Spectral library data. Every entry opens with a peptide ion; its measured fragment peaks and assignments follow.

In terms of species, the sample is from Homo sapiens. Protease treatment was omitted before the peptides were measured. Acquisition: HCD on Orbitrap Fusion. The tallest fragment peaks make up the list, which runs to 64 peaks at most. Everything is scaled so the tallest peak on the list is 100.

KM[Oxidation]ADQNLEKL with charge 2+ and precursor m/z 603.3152
86.096 (12%) immonium L/I; 102.055 (5%) immonium E; 129.102 (99%); 146.494 (4%)
146.533 (5%); 146.541 (8%); 146.548 (7%); 146.556 (7%)
146.563 (7%); 146.571 (10%); 146.579 (15%); 146.586 (16%)
146.594 (27%); 146.602 (46%); 146.611 (100%); 146.620 (65%)
146.628 (42%); 146.636 (21%); 146.643 (14%); 146.651 (13%)
146.659 (11%); 146.666 (9%); 146.674 (10%); 146.682 (7%)
146.689 (5%); 146.697 (6%); 146.704 (5%); 146.719 (5%)
146.766 (5%); 173.480 (5%); 178.859 (4%); 212.139 (9%) b(2)-CH4SO+
240.134 (17%); 243.170 (6%) y(2)-NH3+; 260.196 (22%) y(2)+; 339.166 (5%)
341.109 (5%); 389.239 (5%) y(3)+; 451.199 (4%); 457.536 (5%)
462.202 (12%) b(4)+; 507.271 (5%); 571.315 (31%) prec-CH4SO++; 573.233 (4%) b(5)-NH3+
588.881 (11%); 590.263 (6%) b(5)+; 594.807 (6%) prec-NH3++; 595.800 (6%)
624.352 (6%); 640.307 (5%) b(6)-CH4SO+; 654.463 (5%); 687.276 (9%) b(6)-NH3+
704.302 (14%) b(6)+; 744.425 (7%) y(6)+; 753.392 (9%) b(7)-CH4SO+; 817.392 (11%) b(7)+
865.403 (7%); 882.430 (16%) b(8)-CH4SO+; 930.491 (13%) y(8)+; 946.431 (28%) b(8)+
973.375 (5%); 1009.429 (5%); 1013.527 (7%) y(9)-CH4SO+; 1077.522 (11%) y(9)+
P(correct): 99%

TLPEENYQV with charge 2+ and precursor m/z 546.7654
84.045 (33%) immonium E-H2O; 84.081 (7%); 86.097 (51%) immonium L/I; 101.072 (25%) immonium Q
102.056 (7%) immonium E; 104.054 (5%); 110.072 (10%); 118.087 (35%) y(1)+
120.082 (12%); 129.067 (6%); 129.103 (9%); 132.103 (10%)
136.071 (6%); 136.077 (72%) immonium Y; 143.119 (5%); 150.060 (7%)
157.135 (15%); 173.130 (7%); 183.115 (12%); 187.136 (7%)
187.146 (100%) a(2)+; 199.110 (14%) internal PE-CO; 215.141 (42%) b(2)+; 219.136 (11%)
221.098 (6%); 227.105 (29%) internal PE; 228.137 (12%) y(2)-H2O+; 229.121 (16%) y(2)-NH3+
246.148 (13%) y(2)+; 249.163 (6%); 292.132 (6%) internal YQ; 356.149 (22%) internal PEE
381.163 (12%); 424.201 (8%); 432.714 (9%); 436.713 (9%)
439.703 (18%); 470.194 (34%) internal PEEN; 472.232 (15%); 479.242 (7%)
488.231 (16%); 488.661 (10%); 497.174 (33%); 538.197 (8%)
538.257 (8%) prec-NH3++; 570.284 (6%) b(5)+; 588.239 (6%); 605.264 (13%)
626.313 (8%); 633.260 (26%) internal PEENY; 650.286 (12%); 684.328 (19%) b(6)+
744.292 (8%); 761.319 (27%) internal PEENYQ; 773.349 (12%); 817.451 (9%)
847.393 (12%) b(7)+; 861.376 (7%) y(7)-NH3+; 872.419 (11%); 874.372 (5%)
878.399 (51%) y(7)+; 943.457 (5%); 958.430 (8%) b(8)-NH3+; 975.453 (20%) b(8)+
P(correct): 99%

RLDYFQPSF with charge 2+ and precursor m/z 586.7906
84.044 (5%) immonium Q-NH3; 84.080 (12%); 86.096 (10%) immonium L/I; 101.071 (4%) immonium Q
110.071 (5%); 112.087 (2%) immonium R-NH3; 120.080 (23%) immonium F; 129.102 (19%)
132.102 (2%); 136.075 (5%) immonium Y; 157.097 (8%) internal PS-CO; 166.086 (9%) y(1)+
173.486 (3%); 185.092 (11%) internal PS; 225.171 (4%); 226.155 (3%)
253.118 (8%) y(2)+; 286.176 (3%); 332.161 (3%) y(3)-H2O+; 350.171 (54%) y(3)+
368.193 (6%) b(3)-NH3+; 385.220 (17%) b(3)+; 412.209 (3%) b(6)++; 460.736 (2%) b(7)++
478.229 (2%) y(4)+; 504.251 (6%) b(8)++; 548.283 (19%) b(4)+; 563.435 (2%)
572.214 (2%); 572.347 (2%); 572.789 (2%); 574.333 (2%)
574.604 (2%); 575.789 (6%); 575.881 (22%); 575.972 (8%)
576.063 (8%); 576.155 (8%); 576.245 (2%); 576.336 (3%)
577.785 (9%) prec-H2O++; 580.234 (4%); 591.922 (2%); 593.041 (2%)
593.107 (3%); 600.943 (2%); 601.142 (2%); 606.497 (2%)
615.862 (2%); 615.985 (2%); 618.000 (2%); 620.349 (2%)
650.329 (3%); 667.357 (9%) a(5)+; 695.351 (19%) b(5)+; 712.378 (6%)
778.387 (3%); 795.415 (20%) a(6)+; 806.384 (2%) b(6)-NH3+; 823.409 (100%) b(6)+
887.318 (2%); 989.483 (2%) b(8)-H2O+; 990.473 (2%) b(8)-NH3+; 1007.494 (10%) b(8)+
P(correct): 99%

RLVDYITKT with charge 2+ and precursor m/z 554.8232
84.045 (7%); 84.081 (49%) immonium K-NH3; 86.097 (41%) immonium L/I; 110.072 (9%)
112.088 (4%) immonium R-NH3; 116.071 (5%); 120.081 (5%); 129.097 (4%)
129.103 (100%); 136.076 (18%) immonium Y; 157.109 (4%); 159.093 (6%)
170.061 (3%); 173.129 (3%); 173.482 (11%); 185.130 (5%)
212.141 (5%); 225.172 (8%); 228.136 (3%); 230.151 (26%) y(2)-H2O+
231.135 (3%) y(2)-NH3+; 248.162 (11%) y(2)+; 253.168 (4%) b(2)-NH3+; 263.141 (16%)
291.136 (6%); 341.268 (3%) a(3)+; 349.210 (4%) y(3)+; 369.264 (4%) b(3)+
383.207 (6%); 395.280 (3%); 404.222 (4%); 412.307 (5%)
467.265 (14%) b(4)-NH3+; 484.291 (75%) b(4)+; 486.291 (4%) b(8)-H2O++; 489.221 (6%)
489.713 (5%); 496.208 (3%); 498.225 (16%); 504.302 (7%)
545.764 (5%); 545.820 (10%) prec-H2O++; 619.360 (5%) a(5)+; 625.359 (3%) y(5)+
630.331 (5%) b(5)-NH3+; 633.325 (9%); 647.357 (43%) b(5)+; 649.248 (7%)
659.348 (3%); 704.364 (7%); 708.882 (4%); 732.446 (24%) a(6)+
748.316 (4%); 760.441 (42%) b(6)+; 765.909 (3%); 795.404 (6%)
817.457 (16%); 833.494 (11%) a(7)+; 843.478 (12%) b(7)-H2O+; 861.489 (35%) b(7)+
863.345 (5%); 867.349 (5%); 913.365 (3%); 989.583 (4%) b(8)+
P(correct): 99%

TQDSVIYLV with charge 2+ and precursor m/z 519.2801
84.081 (24%); 86.096 (65%) immonium L/I; 91.057 (6%); 105.033 (3%)
118.086 (11%) y(1)+; 120.081 (14%); 125.071 (5%); 129.102 (27%)
132.102 (9%); 136.076 (24%) immonium Y; 149.045 (8%); 159.044 (5%)
167.055 (23%); 169.134 (5%); 173.128 (4%); 197.092 (11%)
197.129 (5%); 225.043 (3%); 230.114 (4%) b(2)+; 231.170 (9%) y(2)+
233.165 (7%); 239.095 (7%); 242.186 (8%); 245.129 (4%)
249.160 (5%); 261.160 (4%); 273.124 (15%); 277.155 (3%)
281.051 (9%); 283.031 (4%); 299.062 (100%); 310.176 (4%)
328.187 (39%); 344.977 (13%); 345.141 (4%) b(3)+; 359.029 (12%)
388.240 (3%); 388.741 (9%); 393.286 (3%); 394.234 (3%) y(3)+
404.198 (4%); 410.314 (3%); 415.037 (21%); 421.282 (4%)
438.308 (26%); 460.740 (10%); 469.208 (3%); 469.245 (4%)
503.108 (22%); 503.249 (3%) a(5)+; 513.231 (3%) b(5)-H2O+; 531.241 (4%) b(5)+
600.303 (28%); 626.315 (3%) b(6)-H2O+; 644.325 (8%) b(6)+; 692.413 (4%)
699.371 (3%); 710.423 (22%); 776.474 (9%); 789.379 (7%) b(7)-H2O+
796.424 (11%); 807.388 (18%) b(7)+; 906.508 (5%); 920.472 (5%) b(8)+
P(correct): 99%